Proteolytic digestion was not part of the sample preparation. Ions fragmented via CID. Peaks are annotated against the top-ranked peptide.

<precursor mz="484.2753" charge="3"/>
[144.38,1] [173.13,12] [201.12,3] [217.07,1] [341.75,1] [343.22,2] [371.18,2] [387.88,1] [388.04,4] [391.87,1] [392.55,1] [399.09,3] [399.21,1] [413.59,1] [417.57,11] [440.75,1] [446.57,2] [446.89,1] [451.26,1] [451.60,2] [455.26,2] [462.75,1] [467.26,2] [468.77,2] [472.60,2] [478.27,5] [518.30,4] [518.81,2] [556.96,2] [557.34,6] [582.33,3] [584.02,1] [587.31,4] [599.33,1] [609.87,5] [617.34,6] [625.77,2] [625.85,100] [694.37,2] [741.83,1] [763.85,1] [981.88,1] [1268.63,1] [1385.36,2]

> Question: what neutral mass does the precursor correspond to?
In daltons, 1449.804, from (m/z − 1.00728) × 3.

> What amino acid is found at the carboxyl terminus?
Residue: alanine (A).

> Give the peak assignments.
173.13  a2
201.12  b2
343.22  y6++
417.57  y11+++
455.26  y12+++
468.77  y8++
478.27  parent-H2O+++
518.30  y9++
557.34  y5
582.33  y10++
617.34  y11-NH3++
625.85  y11++

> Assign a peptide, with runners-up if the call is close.
SISQVNHKPLRTA
Match confidence: confident